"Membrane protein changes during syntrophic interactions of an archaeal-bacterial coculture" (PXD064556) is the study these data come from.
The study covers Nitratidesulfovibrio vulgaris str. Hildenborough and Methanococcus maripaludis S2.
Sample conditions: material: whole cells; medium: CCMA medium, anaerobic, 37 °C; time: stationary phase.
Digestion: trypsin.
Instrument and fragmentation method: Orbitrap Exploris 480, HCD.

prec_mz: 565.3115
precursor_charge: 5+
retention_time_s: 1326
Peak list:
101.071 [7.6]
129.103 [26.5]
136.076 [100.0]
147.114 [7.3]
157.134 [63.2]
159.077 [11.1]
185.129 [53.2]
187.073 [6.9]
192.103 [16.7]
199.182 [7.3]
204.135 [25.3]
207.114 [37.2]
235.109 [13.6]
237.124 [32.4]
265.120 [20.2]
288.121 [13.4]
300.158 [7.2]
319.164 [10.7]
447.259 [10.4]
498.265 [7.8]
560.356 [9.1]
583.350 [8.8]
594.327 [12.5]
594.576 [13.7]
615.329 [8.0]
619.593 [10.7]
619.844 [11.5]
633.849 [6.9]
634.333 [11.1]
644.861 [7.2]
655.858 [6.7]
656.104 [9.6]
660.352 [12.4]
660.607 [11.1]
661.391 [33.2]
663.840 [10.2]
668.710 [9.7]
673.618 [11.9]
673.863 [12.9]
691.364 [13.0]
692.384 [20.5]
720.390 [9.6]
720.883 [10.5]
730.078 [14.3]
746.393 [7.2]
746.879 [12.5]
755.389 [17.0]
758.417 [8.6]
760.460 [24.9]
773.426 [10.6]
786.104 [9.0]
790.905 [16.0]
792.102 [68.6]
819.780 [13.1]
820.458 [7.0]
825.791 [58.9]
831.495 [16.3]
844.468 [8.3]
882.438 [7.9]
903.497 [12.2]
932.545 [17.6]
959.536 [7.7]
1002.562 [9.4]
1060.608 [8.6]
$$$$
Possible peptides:
1. IAYTGELASTKGDKVEVQTAVTLKDGK [99%]
Molecular formula: C123H208N32O43; Explained intensity: 67%; Cleavages seen: 17 of 26; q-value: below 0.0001; Source protein: Toluene tolerance family protein (DVU_1243, Q72CP0); Neutral mass: 2821.521 Da; Order not shown by the fragments: I1-A2, G5-E6, S9-K11, G12-V15, E16-V17, T22-L23
What each peak is: 147.114 -> y1, 204.135 -> y2, 319.164 -> y3, 447.259 -> y4, 661.391 -> y6, 760.460 -> y7, 831.495 -> y8, 932.545 -> y9, 1060.608 -> y10, 644.861 -> y12++, 844.468 -> y16++, 1002.562 -> y19++, 668.710 -> y19+++, 692.384 -> y20+++, 730.078 -> y21+++, 792.102 -> y23+++, 825.791 -> y24+++, 185.129 -> b2, 129.103 -> y1-H2O, 157.134 -> a2, 159.077 -> internal TG, 187.073 -> internal GE, 207.114 -> internal AY-CO, 235.109 -> internal AY, 237.124 -> internal YT-CO, 265.120 -> internal YT, 288.121 -> internal TGE, 300.158 -> internal GEL, 101.071 -> immonium Q, 136.076 -> immonium Y